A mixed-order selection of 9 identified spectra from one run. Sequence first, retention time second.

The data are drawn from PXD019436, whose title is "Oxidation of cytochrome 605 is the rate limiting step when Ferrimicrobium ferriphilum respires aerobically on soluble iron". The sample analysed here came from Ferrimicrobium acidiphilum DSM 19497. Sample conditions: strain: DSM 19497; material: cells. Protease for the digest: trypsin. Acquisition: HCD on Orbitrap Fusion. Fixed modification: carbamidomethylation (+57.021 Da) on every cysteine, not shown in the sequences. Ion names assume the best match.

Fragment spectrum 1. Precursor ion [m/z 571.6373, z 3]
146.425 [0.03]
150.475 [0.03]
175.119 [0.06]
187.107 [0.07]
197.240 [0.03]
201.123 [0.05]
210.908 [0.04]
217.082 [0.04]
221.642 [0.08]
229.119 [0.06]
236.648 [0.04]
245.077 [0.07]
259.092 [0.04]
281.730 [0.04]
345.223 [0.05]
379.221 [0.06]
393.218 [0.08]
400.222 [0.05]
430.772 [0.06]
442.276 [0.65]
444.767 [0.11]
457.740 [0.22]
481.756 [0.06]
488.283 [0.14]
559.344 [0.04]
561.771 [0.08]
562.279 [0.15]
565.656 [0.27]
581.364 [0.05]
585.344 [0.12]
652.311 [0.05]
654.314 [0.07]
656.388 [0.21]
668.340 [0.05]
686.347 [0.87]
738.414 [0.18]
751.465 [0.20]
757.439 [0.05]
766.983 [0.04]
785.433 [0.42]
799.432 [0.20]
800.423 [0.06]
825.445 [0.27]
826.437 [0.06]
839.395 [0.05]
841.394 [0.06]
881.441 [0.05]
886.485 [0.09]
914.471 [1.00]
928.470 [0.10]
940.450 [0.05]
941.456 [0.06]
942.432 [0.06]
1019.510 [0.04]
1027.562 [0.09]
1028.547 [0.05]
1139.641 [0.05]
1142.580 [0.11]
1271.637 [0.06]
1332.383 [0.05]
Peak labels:
175.119,y1
345.223,y3
442.276,y4
221.642,y4++
686.347,y6
799.432,y7
400.222,y7++
928.470,y8
585.344,b5
656.388,b6
785.433,b7
393.218,b7++
914.471,b8
457.740,b8++
1027.562,b9
1142.580,b10
1271.637,b11
668.340,y6-H2O
757.439,a7
201.123,int(ID-CO)
217.082,int(DE-CO)
229.119,int(ID)
245.077,int(DE)
259.092,int(EE)
Candidate: FARPLAEEIDEPLGR
Conf.: 99%
RT: 31.0 min

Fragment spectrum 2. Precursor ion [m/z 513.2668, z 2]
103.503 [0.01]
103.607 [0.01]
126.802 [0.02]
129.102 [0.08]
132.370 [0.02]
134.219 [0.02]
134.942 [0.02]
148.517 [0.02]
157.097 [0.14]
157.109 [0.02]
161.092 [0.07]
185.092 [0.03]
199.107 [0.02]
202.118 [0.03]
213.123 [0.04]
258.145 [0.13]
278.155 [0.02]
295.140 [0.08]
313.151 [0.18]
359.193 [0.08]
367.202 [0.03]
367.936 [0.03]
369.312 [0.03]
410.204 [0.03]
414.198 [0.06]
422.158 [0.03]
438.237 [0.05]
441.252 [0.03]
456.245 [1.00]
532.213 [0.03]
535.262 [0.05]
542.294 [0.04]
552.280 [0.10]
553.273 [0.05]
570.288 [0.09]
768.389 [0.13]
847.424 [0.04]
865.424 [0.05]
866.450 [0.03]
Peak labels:
161.092,y2
359.193,y4
456.245,y5
768.389,y8
157.097,b2
258.145,b3
570.288,b6
438.237,y5-H2O
552.280,b6-H2O
847.424,b9-H2O
129.102,a2
542.294,a6
185.092,int(PS)
199.107,int(TP)
295.140,int(PSQ-H2O)
313.151,int(PSQ)
410.204,int(PSQP)
414.198,int(TPSQ)
Candidate: GVTPSQPPTAA
Conf.: 99%
RT: 23.4 min

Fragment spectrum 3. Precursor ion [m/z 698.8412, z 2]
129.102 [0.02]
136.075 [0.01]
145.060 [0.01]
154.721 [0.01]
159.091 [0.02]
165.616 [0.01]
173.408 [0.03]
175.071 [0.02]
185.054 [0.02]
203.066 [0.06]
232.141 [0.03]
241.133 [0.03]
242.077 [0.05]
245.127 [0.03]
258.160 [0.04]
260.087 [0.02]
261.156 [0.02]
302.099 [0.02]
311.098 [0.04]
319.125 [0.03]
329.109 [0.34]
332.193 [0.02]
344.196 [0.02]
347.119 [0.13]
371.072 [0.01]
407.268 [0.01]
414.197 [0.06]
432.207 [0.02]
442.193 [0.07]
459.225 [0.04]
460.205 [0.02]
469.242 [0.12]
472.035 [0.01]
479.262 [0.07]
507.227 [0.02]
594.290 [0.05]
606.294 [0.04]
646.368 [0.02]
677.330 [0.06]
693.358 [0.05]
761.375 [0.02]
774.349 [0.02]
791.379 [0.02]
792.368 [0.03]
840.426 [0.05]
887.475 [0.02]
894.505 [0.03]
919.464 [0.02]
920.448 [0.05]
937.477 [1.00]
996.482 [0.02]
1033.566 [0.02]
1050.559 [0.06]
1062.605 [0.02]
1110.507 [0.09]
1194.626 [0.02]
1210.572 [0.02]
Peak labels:
261.156,y2
332.193,y3
479.262,y4
594.290,y5
693.358,y6
840.426,y7
937.477,y8
469.242,y8++
1050.559,y9
1194.626,y11
203.066,b2
260.087,b3
347.119,b4
460.205,b5
129.102,y1-H2O
919.464,y8-H2O
920.448,y8-NH3
185.054,b2-H2O
242.077,b3-H2O
329.109,b4-H2O
442.193,b5-H2O
175.071,a2
319.125,a4
432.207,a5
145.060,int(SG)
245.127,int(PF)
344.196,int(PFV)
459.225,int(PFVD)
606.294,int(PFVDF)
677.330,int(PFVDFA)
Candidate: DSGSIPFVDFANK
Conf.: 99%
RT: 37.4 min

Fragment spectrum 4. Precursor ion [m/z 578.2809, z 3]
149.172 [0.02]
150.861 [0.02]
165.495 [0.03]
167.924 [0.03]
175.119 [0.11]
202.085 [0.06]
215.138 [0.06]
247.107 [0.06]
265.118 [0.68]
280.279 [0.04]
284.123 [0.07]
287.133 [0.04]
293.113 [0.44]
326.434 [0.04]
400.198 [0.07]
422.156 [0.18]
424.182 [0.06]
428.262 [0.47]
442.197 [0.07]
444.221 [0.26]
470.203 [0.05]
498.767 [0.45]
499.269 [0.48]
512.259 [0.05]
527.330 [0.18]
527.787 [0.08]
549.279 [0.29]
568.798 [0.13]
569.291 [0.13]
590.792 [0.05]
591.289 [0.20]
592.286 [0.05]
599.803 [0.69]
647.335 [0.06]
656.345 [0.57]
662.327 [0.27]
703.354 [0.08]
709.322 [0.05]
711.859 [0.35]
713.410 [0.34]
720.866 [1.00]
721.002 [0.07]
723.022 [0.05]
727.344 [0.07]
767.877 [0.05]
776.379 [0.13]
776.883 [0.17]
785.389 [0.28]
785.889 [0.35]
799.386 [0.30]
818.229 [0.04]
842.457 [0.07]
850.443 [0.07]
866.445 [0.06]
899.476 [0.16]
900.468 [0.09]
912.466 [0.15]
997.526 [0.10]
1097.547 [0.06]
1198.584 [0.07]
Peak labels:
175.119,y1
444.221,y4
591.289,y5
662.327,y6
799.386,y7
400.198,y7++
912.466,y8
1097.547,y10
549.279,y10++
599.803,y11++
656.345,y12++
720.866,y13++
785.389,y14++
293.113,b2
422.156,b3
512.259,y9-NH3++
590.792,y11-H2O++
647.335,y12-H2O++
711.859,y13-H2O++
776.379,y14-H2O++
265.118,a2
215.138,int(LT)
287.133,int(TGQ)
776.883,y14-H2O++ isotope
785.889,y14++ isotope
Candidate: YEELTGQLHAFPGDR
Conf.: 99%
RT: 29.2 min

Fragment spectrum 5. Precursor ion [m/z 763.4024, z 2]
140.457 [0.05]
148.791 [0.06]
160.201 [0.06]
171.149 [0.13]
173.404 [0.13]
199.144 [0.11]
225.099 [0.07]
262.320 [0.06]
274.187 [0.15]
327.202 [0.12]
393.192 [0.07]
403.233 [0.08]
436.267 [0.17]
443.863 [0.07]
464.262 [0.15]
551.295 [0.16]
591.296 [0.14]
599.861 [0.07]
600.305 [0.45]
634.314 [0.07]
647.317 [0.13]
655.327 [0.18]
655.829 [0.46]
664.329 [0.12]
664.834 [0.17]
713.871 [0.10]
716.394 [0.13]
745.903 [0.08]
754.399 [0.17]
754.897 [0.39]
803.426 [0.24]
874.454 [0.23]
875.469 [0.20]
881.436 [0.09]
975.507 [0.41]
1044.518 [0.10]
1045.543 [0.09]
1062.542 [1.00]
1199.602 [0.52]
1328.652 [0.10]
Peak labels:
274.187,y2
403.233,y3
716.394,y6
803.426,y7
874.454,y8
975.507,y9
1062.542,y10
1199.602,y11
600.305,y11++
664.329,y12++
713.871,y13++
199.144,b2
327.202,b3
464.262,b4
551.295,b5
591.296,y11-H2O++
655.327,y12-H2O++
171.149,a2
436.267,a4
754.399,precursor-H2O++
225.099,int(HS)
664.834,y12++ isotope
Candidate: VVQHSTASAIEEVR
Conf.: 99%
RT: 21.9 min

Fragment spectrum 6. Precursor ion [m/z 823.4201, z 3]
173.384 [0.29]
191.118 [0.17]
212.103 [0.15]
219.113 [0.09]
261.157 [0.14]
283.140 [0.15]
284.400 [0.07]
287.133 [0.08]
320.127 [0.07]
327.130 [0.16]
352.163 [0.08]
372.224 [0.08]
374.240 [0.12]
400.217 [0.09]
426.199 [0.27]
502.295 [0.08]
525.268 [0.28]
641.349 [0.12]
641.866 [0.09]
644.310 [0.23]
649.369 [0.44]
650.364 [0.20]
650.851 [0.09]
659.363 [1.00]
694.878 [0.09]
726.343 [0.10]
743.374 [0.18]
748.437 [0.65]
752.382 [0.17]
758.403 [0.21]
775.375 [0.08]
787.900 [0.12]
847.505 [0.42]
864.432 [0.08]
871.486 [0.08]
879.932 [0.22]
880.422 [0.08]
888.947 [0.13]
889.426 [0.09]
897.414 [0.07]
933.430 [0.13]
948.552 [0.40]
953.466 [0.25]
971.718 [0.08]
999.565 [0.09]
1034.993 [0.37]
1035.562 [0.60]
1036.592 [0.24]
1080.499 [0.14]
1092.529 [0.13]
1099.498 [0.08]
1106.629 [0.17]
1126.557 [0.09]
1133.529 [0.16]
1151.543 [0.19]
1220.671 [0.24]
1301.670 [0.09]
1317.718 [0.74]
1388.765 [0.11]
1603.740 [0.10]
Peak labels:
261.157,y2
374.240,y3
502.295,y4
649.369,y5
748.437,y6
847.505,y7
948.552,y8
1106.629,y10
1220.671,y11
1317.718,y12
659.363,y12++
1388.765,y13
694.878,y13++
219.113,b2
644.310,b6
743.374,b7
1080.499,b10
1151.543,b11
650.364,y12-H2O++
650.851,y12-NH3++
726.343,b7-NH3
1133.529,b11-H2O
1603.740,b16-H2O
191.118,a2
212.103,int(PN)
283.140,int(APN)
327.130,int(PDN)
400.217,int(NVVS)
426.199,int(PDNV)
525.268,int(PDNVV)
Candidate: AFPDNVVSYSAPNASTVVFQLNK
Conf.: 99%
RT: 43.6 min

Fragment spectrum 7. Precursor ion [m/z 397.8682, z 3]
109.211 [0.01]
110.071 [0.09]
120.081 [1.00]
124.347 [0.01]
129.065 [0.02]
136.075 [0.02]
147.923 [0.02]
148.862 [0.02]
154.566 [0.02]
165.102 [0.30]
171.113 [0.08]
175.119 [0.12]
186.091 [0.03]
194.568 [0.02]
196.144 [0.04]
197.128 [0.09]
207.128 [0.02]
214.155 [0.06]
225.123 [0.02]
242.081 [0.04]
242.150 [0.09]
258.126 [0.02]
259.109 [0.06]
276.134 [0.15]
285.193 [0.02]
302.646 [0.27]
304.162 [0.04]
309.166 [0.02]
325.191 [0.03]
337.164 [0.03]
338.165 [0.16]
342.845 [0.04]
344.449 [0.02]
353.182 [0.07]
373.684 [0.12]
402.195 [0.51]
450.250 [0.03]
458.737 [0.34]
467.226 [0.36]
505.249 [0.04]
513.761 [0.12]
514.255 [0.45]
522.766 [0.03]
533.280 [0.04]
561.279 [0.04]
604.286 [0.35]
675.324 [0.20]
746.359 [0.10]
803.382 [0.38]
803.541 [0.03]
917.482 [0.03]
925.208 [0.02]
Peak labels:
175.119,y1
304.162,y2
467.226,y3
604.286,y4
302.646,y4++
675.324,y5
338.165,y5++
746.359,y6
373.684,y6++
803.382,y7
402.195,y7++
458.737,y8++
522.766,y9++
276.134,b2
513.761,y9-H2O++
514.255,y9-NH3++
258.126,b2-H2O
259.109,b2-NH3
129.065,int(GA)
171.113,int(LG)
214.155,int(QL-CO)
242.150,int(QL)
337.164,int(GAAH)
110.071,immonium H
120.081,immonium F
136.075,immonium Y
Candidate: FQLGAAHYER
Conf.: 99%
RT: 23.6 min

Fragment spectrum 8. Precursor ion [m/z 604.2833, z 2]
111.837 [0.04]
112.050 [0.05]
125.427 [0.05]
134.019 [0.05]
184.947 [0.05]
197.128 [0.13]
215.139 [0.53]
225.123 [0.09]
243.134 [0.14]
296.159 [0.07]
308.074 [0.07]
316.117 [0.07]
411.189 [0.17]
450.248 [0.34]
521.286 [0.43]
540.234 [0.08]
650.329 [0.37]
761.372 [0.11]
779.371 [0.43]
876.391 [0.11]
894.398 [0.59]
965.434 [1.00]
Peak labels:
450.248,y4
521.286,y5
650.329,y6
779.371,y7
894.398,y8
965.434,y9
243.134,b2
876.391,y8-H2O
225.123,b2-H2O
296.159,b3-H2O
411.189,b4-H2O
540.234,b5-H2O
215.139,a2
316.117,int(ADE)
Candidate: ELADEQ[Deamidated]AGFAR
Conf.: 99%
RT: 25.4 min

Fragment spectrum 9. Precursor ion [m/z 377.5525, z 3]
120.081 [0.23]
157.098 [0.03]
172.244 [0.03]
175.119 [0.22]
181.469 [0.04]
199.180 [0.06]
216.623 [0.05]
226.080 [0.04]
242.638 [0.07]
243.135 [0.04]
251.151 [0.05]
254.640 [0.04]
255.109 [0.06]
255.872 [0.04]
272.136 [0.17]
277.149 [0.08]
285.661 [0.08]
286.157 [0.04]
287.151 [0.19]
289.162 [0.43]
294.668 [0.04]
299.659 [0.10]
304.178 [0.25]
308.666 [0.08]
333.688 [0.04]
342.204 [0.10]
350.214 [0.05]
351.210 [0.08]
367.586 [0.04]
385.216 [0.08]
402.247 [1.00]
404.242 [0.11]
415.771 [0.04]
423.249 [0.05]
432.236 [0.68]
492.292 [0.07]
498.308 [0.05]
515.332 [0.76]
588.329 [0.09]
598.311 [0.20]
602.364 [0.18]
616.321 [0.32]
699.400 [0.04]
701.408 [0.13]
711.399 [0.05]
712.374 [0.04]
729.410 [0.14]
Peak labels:
175.119,y1
289.162,y2
402.247,y3
515.332,y4
602.364,y5
350.214,y6++
492.292,y8++
304.178,b2
432.236,b3
216.623,b3++
616.321,b5
308.666,b5++
729.410,b6
272.136,y2-NH3
385.216,y3-NH3
498.308,y4-NH3
287.151,b2-NH3
598.311,b5-H2O
299.659,b5-H2O++
711.399,b6-H2O
712.374,b6-NH3
404.242,a3
588.329,a5
701.408,a6
120.081,immonium F
Candidate: FRQPSLINR
Conf.: 99%
RT: 22.6 min